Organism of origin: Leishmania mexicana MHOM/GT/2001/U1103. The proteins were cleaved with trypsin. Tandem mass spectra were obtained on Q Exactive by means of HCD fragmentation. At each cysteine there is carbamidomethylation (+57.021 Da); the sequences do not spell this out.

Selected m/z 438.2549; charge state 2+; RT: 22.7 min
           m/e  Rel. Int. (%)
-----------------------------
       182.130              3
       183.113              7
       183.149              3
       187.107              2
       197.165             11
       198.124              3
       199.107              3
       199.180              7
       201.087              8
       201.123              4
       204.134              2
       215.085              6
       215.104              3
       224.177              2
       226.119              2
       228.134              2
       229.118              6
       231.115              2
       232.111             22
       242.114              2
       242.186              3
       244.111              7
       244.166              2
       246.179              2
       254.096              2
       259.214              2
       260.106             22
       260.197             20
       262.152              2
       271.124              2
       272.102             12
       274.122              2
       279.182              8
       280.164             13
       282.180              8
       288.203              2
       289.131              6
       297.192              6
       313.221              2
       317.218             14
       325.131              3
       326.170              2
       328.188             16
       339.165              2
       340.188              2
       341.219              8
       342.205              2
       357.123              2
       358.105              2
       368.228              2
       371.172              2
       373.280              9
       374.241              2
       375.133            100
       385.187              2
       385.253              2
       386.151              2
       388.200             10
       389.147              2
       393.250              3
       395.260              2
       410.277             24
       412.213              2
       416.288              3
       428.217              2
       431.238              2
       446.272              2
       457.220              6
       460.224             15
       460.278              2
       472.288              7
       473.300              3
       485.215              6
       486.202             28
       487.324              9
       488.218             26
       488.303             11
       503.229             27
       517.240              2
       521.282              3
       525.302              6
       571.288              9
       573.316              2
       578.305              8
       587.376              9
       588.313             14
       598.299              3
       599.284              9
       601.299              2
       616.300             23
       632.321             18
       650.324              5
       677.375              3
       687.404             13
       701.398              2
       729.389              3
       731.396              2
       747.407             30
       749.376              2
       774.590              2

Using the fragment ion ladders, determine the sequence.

A neutral mass of 874.495 Da follows from the precursor at m/z 438.2549 with charge 2+.

Reading from the C-terminal end, the y series starts at water plus a proton (19.018):
y2 260.197: +241.179 = a gap that fits K + L/I (order open)
y3 373.280: +113.083 = L/I
y4 488.303: +115.023 = D
y5 587.376: +99.073 = V
y6 747.407: +160.031 = C(+57.02)
The gap from the last y ion to the whole peptide (MH+) is 128.10, which corresponds to K

Series: b; read from: N-terminus; start: a proton (1.007):
b2 289.131: +288.124 = a gap that fits C(+57.02) + K (order open)
b3 388.200: +99.069 = V
b4 503.229: +115.029 = D
b5 616.300: +113.071 = L/I
b6 729.389: +113.089 = L/I
Last b ion to whole peptide (MH+, less water): 128.10 = K

Spectrum assigned to KCVDLIK (calc. 874.495 Da). The ladders do not distinguish L from I.

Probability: 99%
Peaks accounted for: 242.186 is y2-H2O+, 260.197 is y2+, 271.124 is b2-H2O+, 272.102 is b2-NH3+, 289.131 is b2+, 328.188 is internal-VDL, 342.205 is internal-DLI, 371.172 is b3-NH3+, 373.280 is y3+, 375.133 is internal-CVD, 388.200 is b3+, 485.215 is b4-H2O+, 486.202 is b4-NH3+, 488.218 is internal-CVDL, 488.303 is y4+, 503.229 is b4+, 587.376 is y5+, 588.313 is a5+, 598.299 is b5-H2O+, 599.284 is b5-NH3+, 616.300 is b5+, 701.398 is a6+, 729.389 is b6+, 747.407 is y6+